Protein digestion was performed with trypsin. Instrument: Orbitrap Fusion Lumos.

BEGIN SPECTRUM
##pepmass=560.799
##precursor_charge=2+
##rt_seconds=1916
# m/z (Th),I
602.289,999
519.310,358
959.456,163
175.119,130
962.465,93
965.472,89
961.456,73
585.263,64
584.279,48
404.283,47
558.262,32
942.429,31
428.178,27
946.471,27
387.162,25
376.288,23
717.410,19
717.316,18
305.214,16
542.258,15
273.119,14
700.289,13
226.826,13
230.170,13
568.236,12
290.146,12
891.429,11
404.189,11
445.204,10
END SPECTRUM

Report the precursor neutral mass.
The calculation (m/z − 1.00728) × 2 returns 1119.583 Da.

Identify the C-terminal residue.
R, that is, arginine.

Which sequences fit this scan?
1) [TMTpro]-VDPTNDR (probable)

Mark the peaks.
175.12 y1, 273.12 y2-NH3, 290.15 y2, 305.21 tag ion, 376.29 a1, 387.16 y3-NH3, 404.19 y3, 404.28 b1, 428.18 int(DPTN), 519.31 b2, 584.28 y5-H2O, 585.26 y5-NH3, 602.29 y5, 700.29 y6-NH3, 717.32 y6, 717.41 b4, 946.47 b6